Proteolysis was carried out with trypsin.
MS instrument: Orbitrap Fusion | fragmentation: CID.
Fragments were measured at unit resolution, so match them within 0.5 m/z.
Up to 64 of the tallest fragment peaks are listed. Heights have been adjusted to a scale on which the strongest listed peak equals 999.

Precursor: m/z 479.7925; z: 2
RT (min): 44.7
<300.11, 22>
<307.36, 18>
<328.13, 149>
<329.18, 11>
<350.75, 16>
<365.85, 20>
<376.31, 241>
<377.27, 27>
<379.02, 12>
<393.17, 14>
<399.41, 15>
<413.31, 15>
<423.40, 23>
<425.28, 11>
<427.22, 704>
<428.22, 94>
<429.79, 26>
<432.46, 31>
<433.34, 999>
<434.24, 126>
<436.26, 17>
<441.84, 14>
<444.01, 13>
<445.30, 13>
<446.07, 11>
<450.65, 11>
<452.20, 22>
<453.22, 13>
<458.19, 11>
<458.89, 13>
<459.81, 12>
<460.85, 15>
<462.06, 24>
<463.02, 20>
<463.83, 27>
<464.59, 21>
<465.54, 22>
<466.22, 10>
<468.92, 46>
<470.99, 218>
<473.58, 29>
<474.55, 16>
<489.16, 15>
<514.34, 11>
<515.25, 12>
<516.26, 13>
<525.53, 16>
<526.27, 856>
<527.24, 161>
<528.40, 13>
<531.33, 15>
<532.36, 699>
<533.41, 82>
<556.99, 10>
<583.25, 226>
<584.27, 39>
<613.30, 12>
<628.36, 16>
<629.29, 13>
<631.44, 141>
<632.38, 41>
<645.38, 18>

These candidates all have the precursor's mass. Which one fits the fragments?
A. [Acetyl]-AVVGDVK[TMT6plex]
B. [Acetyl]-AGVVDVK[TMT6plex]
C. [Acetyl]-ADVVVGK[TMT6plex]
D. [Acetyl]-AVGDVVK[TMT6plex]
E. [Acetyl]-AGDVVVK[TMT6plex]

Answer: C
b and y ions with a match: 3 for A, 3 for B, 10 for C, 3 for D and 3 for E.

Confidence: 0.99
Matched peaks: 433.34 = y2, 526.27 = b5, 427.22 = b4, 532.36 = y3, 376.31 = y1, 583.25 = b6, 470.99 = parent-18^2, 527.24 = b5 isotope, 328.13 = b3, 631.44 = y4, 434.24 = y2 isotope, 428.22 = b4 isotope, 533.41 = y3 isotope, 632.38 = y4 isotope, 584.27 = b6 isotope, 377.27 = y1 isotope, 423.40 = y6^2, 300.11 = a3